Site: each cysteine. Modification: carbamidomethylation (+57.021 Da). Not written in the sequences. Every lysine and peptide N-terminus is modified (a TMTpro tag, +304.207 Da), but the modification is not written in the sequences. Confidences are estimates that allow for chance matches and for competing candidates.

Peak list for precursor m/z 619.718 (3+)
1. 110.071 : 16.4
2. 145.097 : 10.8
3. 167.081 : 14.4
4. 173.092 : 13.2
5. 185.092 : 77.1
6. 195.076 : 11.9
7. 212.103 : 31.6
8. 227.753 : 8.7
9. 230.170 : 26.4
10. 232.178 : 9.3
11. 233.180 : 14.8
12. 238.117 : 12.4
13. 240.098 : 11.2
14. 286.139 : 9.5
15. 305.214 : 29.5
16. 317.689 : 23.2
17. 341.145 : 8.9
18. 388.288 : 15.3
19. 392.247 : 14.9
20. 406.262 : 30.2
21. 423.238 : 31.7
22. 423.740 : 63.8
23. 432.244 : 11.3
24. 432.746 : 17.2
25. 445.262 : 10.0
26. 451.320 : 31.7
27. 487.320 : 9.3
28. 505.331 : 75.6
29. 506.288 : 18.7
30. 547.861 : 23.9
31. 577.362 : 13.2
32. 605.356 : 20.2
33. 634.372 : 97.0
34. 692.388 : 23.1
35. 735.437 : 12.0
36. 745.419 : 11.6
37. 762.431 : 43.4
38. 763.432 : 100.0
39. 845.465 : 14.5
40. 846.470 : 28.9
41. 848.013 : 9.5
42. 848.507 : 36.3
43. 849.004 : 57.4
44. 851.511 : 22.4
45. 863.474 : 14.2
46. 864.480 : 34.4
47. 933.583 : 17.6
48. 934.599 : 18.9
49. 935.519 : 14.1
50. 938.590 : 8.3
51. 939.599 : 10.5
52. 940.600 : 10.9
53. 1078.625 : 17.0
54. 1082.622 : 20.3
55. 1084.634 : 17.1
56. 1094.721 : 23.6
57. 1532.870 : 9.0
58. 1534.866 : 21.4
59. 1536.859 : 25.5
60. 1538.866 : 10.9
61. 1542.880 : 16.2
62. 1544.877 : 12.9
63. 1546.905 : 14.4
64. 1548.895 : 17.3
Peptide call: SNVSAPNKK (high)
Elemental formula: C63[13C]21H144N16[15N]6O23
Monoisotopic mass: 1856.1301 Da
Explained intensity: 21%
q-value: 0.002
Protein: Phosphatidylinositide phosphatase SAC2 (INPP5F, Q9Y2H2)
Residues: 139-147
Taxon: Homo sapiens
Measured neutral mass: 1856.132 Da
Residues the ladder does not order: P6-K8
Fragment assignments:
1. 110.071 : 16.4 [none]
2. 145.097 : 10.8 [none]
3. 167.081 : 14.4 [none]
4. 173.092 : 13.2 [none]
5. 185.092 : 77.1 [none]
6. 195.076 : 11.9 [none]
7. 212.103 : 31.6 [none]
8. 227.753 : 8.7 [none]
9. 230.170 : 26.4 [none]
10. 232.178 : 9.3 [none]
11. 233.180 : 14.8 [none]
12. 238.117 : 12.4 [none]
13. 240.098 : 11.2 [none]
14. 286.139 : 9.5 [none]
15. 305.214 : 29.5 [tag ion]
16. 317.689 : 23.2 [none]
17. 341.145 : 8.9 [none]
18. 388.288 : 15.3 [none]
19. 392.247 : 14.9 [b1]
20. 406.262 : 30.2 [none]
21. 423.238 : 31.7 [none]
22. 423.740 : 63.8 [none]
23. 432.244 : 11.3 [none]
24. 432.746 : 17.2 [none]
25. 445.262 : 10.0 [none]
26. 451.320 : 31.7 [y1]
27. 487.320 : 9.3 [none]
28. 505.331 : 75.6 [none]
29. 506.288 : 18.7 [b2]
30. 547.861 : 23.9 [y4 2+]
31. 577.362 : 13.2 [a3]
32. 605.356 : 20.2 [b3]
33. 634.372 : 97.0 [none]
34. 692.388 : 23.1 [b4]
35. 735.437 : 12.0 [none]
36. 745.419 : 11.6 [b5-H2O]
37. 762.431 : 43.4 [none]
38. 763.432 : 100.0 [b5]
39. 845.465 : 14.5 [none]
40. 846.470 : 28.9 [none]
41. 848.013 : 9.5 [none]
42. 848.507 : 36.3 [none]
43. 849.004 : 57.4 [none]
44. 851.511 : 22.4 [none]
45. 863.474 : 14.2 [none]
46. 864.480 : 34.4 [none]
47. 933.583 : 17.6 [none]
48. 934.599 : 18.9 [none]
49. 935.519 : 14.1 [none]
50. 938.590 : 8.3 [none]
51. 939.599 : 10.5 [none]
52. 940.600 : 10.9 [none]
53. 1078.625 : 17.0 [none]
54. 1082.622 : 20.3 [none]
55. 1084.634 : 17.1 [none]
56. 1094.721 : 23.6 [y4]
57. 1532.870 : 9.0 [none]
58. 1534.866 : 21.4 [none]
59. 1536.859 : 25.5 [none]
60. 1538.866 : 10.9 [none]
61. 1542.880 : 16.2 [none]
62. 1544.877 : 12.9 [none]
63. 1546.905 : 14.4 [none]
64. 1548.895 : 17.3 [none]

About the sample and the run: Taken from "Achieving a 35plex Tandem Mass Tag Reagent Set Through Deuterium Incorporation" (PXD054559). Sampled organism(s): Homo sapiens. Protein digestion was performed with trypsin. Fragmented using HCD.